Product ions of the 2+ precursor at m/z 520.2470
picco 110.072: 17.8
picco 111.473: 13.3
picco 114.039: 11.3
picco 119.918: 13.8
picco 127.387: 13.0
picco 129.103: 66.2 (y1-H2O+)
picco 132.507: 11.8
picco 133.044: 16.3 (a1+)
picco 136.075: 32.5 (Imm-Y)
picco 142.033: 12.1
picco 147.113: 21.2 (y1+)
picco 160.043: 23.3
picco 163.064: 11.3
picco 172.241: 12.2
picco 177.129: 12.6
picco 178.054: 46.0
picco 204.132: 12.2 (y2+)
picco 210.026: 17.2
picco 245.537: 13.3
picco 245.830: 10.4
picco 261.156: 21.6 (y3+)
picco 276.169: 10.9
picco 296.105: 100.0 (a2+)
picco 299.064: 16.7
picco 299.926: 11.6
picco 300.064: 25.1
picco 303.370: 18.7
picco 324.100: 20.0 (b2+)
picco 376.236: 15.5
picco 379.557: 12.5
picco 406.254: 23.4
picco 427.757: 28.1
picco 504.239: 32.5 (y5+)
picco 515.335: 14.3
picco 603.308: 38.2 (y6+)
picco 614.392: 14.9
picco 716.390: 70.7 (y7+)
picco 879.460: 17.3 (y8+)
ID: C[Carbamidomethyl]YLVNEGGK, 0.99
Molecular formula: C44H70N12O15S
Theoretical neutral mass: 1038.4804 Da
Cleavages seen: 7 of 8
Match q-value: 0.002
Observed mass: 1038.479 Da
Cleavage: one end was not made by the enzyme
Residues the ladder does not order: N5-E6

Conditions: Digestion was done with trypsin. Spectra were acquired by HCD fragmentation; the instrument was Q Exactive.